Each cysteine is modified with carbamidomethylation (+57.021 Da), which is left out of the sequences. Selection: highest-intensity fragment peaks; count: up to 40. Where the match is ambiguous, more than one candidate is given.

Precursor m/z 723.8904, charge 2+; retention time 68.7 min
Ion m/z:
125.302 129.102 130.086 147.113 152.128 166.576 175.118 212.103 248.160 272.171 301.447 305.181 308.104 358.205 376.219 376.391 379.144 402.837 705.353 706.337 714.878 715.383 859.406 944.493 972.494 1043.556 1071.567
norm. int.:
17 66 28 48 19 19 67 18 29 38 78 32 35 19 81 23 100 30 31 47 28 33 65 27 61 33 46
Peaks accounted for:
y1+ +K: 147.113
y2+ +T: 248.160
y3+ +G: 305.181
y4+ +A: 376.219
b8+: 859.406
b9+ +L: 972.494
b10+ +V: 1071.567
y1-H2O+: 129.102
y1-NH3+: 130.086
y4-H2O+: 358.205
a9+: 944.493
prec-H2O++: 714.878
prec-NH3++: 715.383
Leading candidate: RLGGEVSCLVAGTK (90%)
Monoisotopic mass: 1445.7660 Da; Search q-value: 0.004; Observed mass: 1445.766 Da; Order not shown by the fragments: R1-C8

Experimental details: Organism of origin: Sus scrofa domesticus. Digestion was done with trypsin. Setup: Q Exactive HF, HCD.